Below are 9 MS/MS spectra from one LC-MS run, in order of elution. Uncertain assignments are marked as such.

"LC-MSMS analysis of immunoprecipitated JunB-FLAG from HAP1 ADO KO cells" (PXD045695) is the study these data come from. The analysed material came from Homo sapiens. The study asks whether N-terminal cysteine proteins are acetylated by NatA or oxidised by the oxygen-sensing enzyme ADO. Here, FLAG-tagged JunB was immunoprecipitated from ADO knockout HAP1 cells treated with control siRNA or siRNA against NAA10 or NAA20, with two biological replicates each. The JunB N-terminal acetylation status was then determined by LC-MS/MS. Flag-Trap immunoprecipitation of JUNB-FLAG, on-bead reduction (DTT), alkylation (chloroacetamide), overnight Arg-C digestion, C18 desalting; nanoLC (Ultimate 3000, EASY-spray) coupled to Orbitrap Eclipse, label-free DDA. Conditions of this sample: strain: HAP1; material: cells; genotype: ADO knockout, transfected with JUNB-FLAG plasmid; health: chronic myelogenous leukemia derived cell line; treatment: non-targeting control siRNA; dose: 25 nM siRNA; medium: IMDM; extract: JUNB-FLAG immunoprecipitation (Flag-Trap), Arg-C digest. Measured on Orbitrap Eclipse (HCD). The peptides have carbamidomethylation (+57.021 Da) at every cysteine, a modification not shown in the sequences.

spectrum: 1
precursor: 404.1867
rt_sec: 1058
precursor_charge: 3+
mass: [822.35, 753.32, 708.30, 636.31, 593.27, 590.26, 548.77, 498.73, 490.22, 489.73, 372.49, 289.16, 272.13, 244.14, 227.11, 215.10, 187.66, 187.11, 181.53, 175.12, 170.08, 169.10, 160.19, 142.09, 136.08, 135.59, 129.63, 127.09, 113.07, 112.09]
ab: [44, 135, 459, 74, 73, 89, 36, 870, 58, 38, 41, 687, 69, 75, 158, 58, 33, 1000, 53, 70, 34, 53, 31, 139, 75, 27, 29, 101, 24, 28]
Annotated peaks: 187.11 = a2; 498.73 = y8^2; 289.16 = y2; 753.32 = y6; 590.26 = y5; 244.14 = internal SR; 136.08 = immonium Y; 175.12 = y1; 272.13 = y2-17; 215.10 = b2; 490.22 = y8-17^2; 489.73 = y8-18^2; 112.09 = immonium R-17
Likeliest peptide: DVSRYGEDNR
Estimated confidence: 0.99
Formula: C48H75N17O20 | Precursor error: +0.7 ppm | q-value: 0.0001 | Organism: Homo sapiens | Measured neutral mass: 1209.538 Da

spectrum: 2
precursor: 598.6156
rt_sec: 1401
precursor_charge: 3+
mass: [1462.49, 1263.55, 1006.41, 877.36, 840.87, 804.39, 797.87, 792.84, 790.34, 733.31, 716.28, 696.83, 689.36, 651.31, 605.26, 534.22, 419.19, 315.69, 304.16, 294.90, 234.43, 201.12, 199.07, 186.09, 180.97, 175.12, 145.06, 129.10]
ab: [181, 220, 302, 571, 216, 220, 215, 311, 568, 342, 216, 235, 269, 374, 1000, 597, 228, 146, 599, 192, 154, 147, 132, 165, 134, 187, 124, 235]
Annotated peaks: 605.26 = y5; 304.16 = y2; 534.22 = y4; 877.36 = y8; 790.34 = y7; 733.31 = y6; 1006.41 = y9; 689.36 = b7; 419.19 = y3; 1263.55 = y12; 840.87 = y16^2; 716.28 = y6-17; 175.12 = y1; 186.09 = internal GQ; 201.12 = b2; 145.06 = internal SG
Likeliest peptide: LSAMKSAVESGQADDER
Estimated confidence: 0.99
Formula: C71H120N22O30S | Precursor error: -0.7 ppm | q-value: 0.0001 | Organism: Homo sapiens | Measured neutral mass: 1792.825 Da

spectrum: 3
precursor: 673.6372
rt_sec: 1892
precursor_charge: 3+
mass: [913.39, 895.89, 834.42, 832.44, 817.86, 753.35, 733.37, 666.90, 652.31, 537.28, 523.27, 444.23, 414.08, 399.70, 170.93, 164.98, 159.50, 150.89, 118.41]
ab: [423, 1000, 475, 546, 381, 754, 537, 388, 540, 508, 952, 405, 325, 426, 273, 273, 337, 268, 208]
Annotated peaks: 753.35 = y6; 652.31 = y5; 537.28 = y4; 834.42 = b8; 913.39 = y7; 444.23 = b9-18^2
Likeliest peptide: GRFGEVTSASNCTDFQSR
Estimated confidence: 0.90
Formula: C82H127N27O31S | Precursor error: -0.7 ppm | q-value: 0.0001 | Organism: Homo sapiens | Measured neutral mass: 2017.890 Da

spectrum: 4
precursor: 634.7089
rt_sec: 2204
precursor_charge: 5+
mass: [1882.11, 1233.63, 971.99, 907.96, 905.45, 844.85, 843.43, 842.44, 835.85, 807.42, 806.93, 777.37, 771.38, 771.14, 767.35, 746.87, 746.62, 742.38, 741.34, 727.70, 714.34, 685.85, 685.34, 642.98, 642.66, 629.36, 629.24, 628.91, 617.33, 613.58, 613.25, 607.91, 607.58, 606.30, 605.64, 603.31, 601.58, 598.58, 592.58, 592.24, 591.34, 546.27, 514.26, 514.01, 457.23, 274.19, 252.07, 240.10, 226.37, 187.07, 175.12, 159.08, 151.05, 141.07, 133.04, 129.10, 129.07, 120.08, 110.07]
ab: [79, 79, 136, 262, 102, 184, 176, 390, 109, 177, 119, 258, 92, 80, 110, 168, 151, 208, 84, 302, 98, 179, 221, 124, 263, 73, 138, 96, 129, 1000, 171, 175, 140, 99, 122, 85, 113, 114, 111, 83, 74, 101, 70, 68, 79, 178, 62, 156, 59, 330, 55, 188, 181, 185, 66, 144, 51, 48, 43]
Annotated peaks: 842.44 = y15^2; 187.07 = b2; 907.96 = y16^2; 777.37 = y7; 159.08 = a2; 685.85 = y12^2; 274.19 = y2; 240.10 = b3-18; 971.99 = y17^2; 617.33 = y11^2; 605.64 = y16^3; 806.93 = y14^2; 905.45 = y8; 714.34 = b7; 603.31 = y5; 1233.63 = y11; 457.23 = y4-17; 175.12 = y1; 110.07 = immonium H
Likeliest peptide: ADAEKAQEQQQQMAELHSKLQSSEAEVR
Estimated confidence: 0.90
Formula: C129H213N41O50S | Precursor error: -0.8 ppm | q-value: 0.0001 | Organism: Homo sapiens | Measured neutral mass: 3168.508 Da

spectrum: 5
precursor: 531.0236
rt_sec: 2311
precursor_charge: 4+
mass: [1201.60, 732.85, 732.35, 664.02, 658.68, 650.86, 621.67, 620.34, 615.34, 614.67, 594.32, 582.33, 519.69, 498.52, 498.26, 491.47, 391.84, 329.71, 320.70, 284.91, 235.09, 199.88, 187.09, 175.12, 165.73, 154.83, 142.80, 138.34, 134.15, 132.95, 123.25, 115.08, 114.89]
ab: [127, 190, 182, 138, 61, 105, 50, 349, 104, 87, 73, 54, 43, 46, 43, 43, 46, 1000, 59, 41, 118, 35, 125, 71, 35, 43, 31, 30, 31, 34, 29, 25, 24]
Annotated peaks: 329.71 = y5^2; 620.34 = y16^3; 732.85 = b13^2 isotope; 732.35 = b13^2; 664.02 = y17^3; 235.09 = a2; 175.12 = y1; 320.70 = y5-18^2; 582.33 = y15^3
Likeliest peptide: MMNGMKLSGREIDVRIDR
Estimated confidence: 0.90
Formula: C86H153N29O27S3 | Precursor error: +0.0 ppm | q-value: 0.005 | Organism: Homo sapiens | Measured neutral mass: 2120.065 Da

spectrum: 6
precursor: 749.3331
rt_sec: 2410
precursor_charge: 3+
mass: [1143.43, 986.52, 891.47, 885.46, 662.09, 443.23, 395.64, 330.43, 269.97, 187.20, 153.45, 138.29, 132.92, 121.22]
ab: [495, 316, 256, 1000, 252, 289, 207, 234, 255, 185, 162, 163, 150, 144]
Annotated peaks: 885.46 = y8; 1143.43 = b10-18; 986.52 = y9; 443.23 = y8^2
Likeliest peptide: KCMDYSSDSSVTPSGSPWVR
Estimated confidence: 0.60
Measured neutral mass: 2244.977 Da

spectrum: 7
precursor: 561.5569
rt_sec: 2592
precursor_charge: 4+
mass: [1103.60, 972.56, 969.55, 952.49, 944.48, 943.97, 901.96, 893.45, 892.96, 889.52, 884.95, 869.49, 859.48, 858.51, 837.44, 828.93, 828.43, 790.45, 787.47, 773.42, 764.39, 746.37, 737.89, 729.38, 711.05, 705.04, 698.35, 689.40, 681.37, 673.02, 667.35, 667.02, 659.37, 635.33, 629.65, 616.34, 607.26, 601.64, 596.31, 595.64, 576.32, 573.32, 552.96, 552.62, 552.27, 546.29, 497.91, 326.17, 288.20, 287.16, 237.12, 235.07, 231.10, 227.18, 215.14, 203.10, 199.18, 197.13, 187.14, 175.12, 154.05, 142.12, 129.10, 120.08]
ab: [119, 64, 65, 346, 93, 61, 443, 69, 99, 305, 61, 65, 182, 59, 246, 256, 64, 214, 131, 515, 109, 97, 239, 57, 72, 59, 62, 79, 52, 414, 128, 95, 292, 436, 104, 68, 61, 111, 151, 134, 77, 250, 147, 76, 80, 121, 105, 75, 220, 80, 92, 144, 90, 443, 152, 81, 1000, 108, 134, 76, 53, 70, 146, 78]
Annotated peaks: 199.18 = a2; 773.42 = y13^2; 901.96 = y15^2; 227.18 = b2; 635.33 = y16^3; 673.02 = y17^3; 952.49 = y16^2; 659.37 = y5; 828.93 = y14-17^2; 837.44 = y14^2; 737.89 = y12^2; 288.20 = y2; 215.14 = internal LT; 187.14 = internal LT-28; 787.47 = y6; 546.29 = y4; 1103.60 = y9; 601.64 = y15^3; 197.13 = internal LT-18; 892.96 = y15-18^2; 231.10 = internal TE; 203.10 = internal TE-28; 175.12 = y1; 893.45 = y15-17^2; 616.34 = y10^2; 972.56 = y8; 828.43 = y14-18^2; 943.97 = y16-17^2; 858.51 = y7; 729.38 = y12-17^2
Likeliest peptide: IILTEQANEKMNAKLEELR
Estimated confidence: 0.99
Formula: C96H167N27O32S | Precursor error: -0.3 ppm | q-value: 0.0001 | Organism: Homo sapiens | Measured neutral mass: 2242.198 Da

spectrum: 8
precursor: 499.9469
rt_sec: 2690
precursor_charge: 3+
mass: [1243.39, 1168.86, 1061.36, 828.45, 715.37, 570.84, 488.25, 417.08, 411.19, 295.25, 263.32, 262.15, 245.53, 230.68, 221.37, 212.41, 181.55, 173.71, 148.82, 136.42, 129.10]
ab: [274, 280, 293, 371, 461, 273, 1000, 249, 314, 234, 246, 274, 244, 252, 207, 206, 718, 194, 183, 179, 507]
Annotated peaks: 488.25 = y4; 715.37 = y6; 828.45 = y7; 411.19 = b4-18; 262.15 = y2; 570.84 = y10^2
Likeliest peptide: EEVALKINLPESR
Estimated confidence: 0.90
Formula: C65H112N18O22 | Precursor error: -0.7 ppm | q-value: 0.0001 | Measured neutral mass: 1496.819 Da

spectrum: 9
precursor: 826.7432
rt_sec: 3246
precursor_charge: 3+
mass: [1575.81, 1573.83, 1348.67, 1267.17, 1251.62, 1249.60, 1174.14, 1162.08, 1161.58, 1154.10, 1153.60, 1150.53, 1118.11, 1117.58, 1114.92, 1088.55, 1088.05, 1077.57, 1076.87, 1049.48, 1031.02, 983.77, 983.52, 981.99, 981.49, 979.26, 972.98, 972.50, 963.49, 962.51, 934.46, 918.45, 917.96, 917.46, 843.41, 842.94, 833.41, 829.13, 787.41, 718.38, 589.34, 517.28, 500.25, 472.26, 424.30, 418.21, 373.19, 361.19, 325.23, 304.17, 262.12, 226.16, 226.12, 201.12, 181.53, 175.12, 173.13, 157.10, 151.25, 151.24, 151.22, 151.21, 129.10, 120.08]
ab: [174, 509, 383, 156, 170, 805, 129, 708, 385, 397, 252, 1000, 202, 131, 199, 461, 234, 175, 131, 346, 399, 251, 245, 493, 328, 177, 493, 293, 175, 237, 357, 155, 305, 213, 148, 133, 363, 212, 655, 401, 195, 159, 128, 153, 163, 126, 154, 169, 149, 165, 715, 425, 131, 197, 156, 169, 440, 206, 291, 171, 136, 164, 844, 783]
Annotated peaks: 1150.53 = y10; 129.10 = a2; 1249.60 = y11; 120.08 = immonium F; 262.12 = internal FN; 1162.08 = y20^2 isotope; 787.41 = y14^2; 1573.83 = y14; 981.99 = y17^2 isotope; 972.98 = y17-17^2; 1088.55 = y19^2 isotope; 173.13 = internal VT-28; 226.16 = internal PK; 718.38 = y6; 1031.02 = y18^2; 1161.58 = y20^2; 1348.67 = y12; 833.41 = y7; 934.46 = y8; 1049.48 = y9; 981.49 = y17^2; 917.96 = y16^2 isotope; 1088.05 = y19^2; 917.46 = y16^2; 157.10 = b2; 201.12 = internal VT; 589.34 = y5; 175.12 = y1; 361.19 = internal VFN; 304.17 = b3; 424.30 = internal PKVV; 517.28 = b5; 325.23 = internal PKV; 842.94 = y15-18^2; 500.25 = b5-17; 418.21 = b4
Likeliest peptide: GVFNVQMEPKVVTDTDETELAR
Estimated confidence: 0.99
Formula: C106H172N28O38S | Precursor error: -1.2 ppm | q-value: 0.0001 | Organism: Homo sapiens | Measured neutral mass: 2477.208 Da